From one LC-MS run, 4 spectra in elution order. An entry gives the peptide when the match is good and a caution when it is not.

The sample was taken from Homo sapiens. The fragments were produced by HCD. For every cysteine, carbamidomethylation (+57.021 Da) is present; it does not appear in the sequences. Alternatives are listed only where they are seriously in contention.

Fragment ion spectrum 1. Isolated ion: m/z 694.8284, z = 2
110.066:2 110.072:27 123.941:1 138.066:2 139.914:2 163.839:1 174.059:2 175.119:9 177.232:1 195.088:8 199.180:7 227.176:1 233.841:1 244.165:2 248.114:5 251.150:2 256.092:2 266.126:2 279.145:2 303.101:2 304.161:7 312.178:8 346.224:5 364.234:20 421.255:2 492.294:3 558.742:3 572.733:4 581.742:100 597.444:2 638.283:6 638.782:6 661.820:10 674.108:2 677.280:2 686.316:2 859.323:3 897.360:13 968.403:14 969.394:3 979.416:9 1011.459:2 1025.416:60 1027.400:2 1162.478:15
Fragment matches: 175.119 y1 +R, 304.161 y2 +E, 686.316 precursor-NH3++, 110.072 imm. H
Sequences that fit:
1. [Acetyl]-LAHGAAMYVEER | 60%

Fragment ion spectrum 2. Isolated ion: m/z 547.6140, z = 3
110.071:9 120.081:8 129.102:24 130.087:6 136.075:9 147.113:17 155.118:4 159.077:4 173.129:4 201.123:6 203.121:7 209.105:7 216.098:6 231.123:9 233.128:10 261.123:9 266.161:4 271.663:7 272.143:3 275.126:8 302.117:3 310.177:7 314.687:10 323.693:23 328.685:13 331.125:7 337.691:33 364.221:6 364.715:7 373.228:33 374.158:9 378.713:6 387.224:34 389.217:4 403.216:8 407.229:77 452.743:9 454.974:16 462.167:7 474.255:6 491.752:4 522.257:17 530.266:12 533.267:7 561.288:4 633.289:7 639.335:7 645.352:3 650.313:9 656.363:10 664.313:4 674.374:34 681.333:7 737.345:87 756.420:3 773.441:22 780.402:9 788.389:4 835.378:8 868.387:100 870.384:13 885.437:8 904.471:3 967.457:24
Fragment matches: 147.113 y1 +K, 310.177 y2 +Y, 407.229 y3 +P, 522.257 y4 +D, 650.313 y5 +Q, 737.345 y6 +S, 868.387 y7 +M, 967.457 y8 +V, 266.161 b2 +KH, 403.216 b3 +H, 474.255 b4 +A, 561.288 b5 +S, 674.374 b6 +L, 337.691 b6++, 773.441 b7 +V, 387.224 b7++, 452.743 b8++ +M, 129.102 y1-H2O, 130.087 y1-NH3, 389.217 y3-H2O, 633.289 y5-NH3, 272.143 b5-H2O++, 656.363 b6-H2O, 328.685 b6-H2O++, 756.420 b7-NH3, 378.713 b7-NH3++, 159.077 internal-AS, 173.129 internal-SL-CO, 201.123 internal-SL, 209.105 internal-HA, 216.098 internal-SQ, 233.128 internal-PY-CO, 261.123 internal-PY, 275.126 internal-HH, 331.125 internal-SQD, 462.167 internal-MSQD, 110.071 imm. H, 136.075 imm. Y
Sequences that fit:
1. KHHASLVMSQDPYK | 99%
Explained intensity: 74%

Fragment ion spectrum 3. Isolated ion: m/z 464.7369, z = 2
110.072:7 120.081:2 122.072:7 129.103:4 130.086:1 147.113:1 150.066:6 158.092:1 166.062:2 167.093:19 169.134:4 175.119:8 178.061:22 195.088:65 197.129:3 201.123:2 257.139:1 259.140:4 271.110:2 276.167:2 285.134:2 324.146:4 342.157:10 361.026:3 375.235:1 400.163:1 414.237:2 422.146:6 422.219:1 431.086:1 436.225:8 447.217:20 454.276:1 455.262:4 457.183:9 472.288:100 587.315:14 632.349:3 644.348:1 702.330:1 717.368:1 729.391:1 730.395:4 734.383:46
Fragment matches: 175.119 y1 +R, 276.167 y2 +T, 375.235 y3 +V, 472.288 y4 +P, 587.315 y5 +D, 734.383 y6 +F, 436.225 y7++ +H, 195.088 b2 +GH, 342.157 b3 +F, 457.183 b4 +D, 158.092 y1-NH3, 259.140 y2-NH3, 454.276 y4-H2O, 455.262 y4-NH3, 324.146 b3-H2O, 167.093 a2, 169.134 internal-PV-CO, 197.129 internal-PV, 201.123 internal-VT, 257.139 internal-HF-CO, 285.134 internal-HF, 400.163 internal-HFD, 110.072 imm. H, 120.081 imm. F
Sequences that fit:
1. GHFDPVTR | 99%
Explained intensity: 78%

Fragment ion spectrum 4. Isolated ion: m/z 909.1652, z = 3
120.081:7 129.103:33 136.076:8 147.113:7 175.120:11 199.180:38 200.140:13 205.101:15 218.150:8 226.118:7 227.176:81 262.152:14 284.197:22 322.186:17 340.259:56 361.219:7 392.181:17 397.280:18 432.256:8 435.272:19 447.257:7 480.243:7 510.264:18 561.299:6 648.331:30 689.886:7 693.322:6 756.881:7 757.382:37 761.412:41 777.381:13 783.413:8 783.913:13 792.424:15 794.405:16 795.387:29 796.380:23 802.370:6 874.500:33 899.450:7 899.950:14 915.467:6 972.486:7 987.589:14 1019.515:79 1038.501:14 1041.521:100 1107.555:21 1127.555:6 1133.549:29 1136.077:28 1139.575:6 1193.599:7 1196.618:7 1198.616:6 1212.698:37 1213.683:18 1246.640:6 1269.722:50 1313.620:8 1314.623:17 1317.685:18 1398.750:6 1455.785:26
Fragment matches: 175.120 y1 +R, 262.152 y2 +S, 361.219 y3 +V, 432.256 y4 +A, 561.299 y5 +E, 648.331 y6 +S, 761.412 y7 +L, 874.500 y8 +L, 987.589 y9 +L, 1212.698 y11 +PQ, 1269.722 y12 +G, 1398.750 y13 +E, 1455.785 y14 +G, 792.424 y15++ +Q, 757.382 b13++, 783.413 y15-H2O++, 783.913 y15-NH3++, 899.450 y17-H2O++, 899.950 y17-NH3++, 447.257 b7-NH3++, 340.259 internal-LLL
Sequences that fit:
1. [Acetyl]-MPAKRRKTMQGEGPQLLLSEAVSR | 99%
Explained intensity: 35%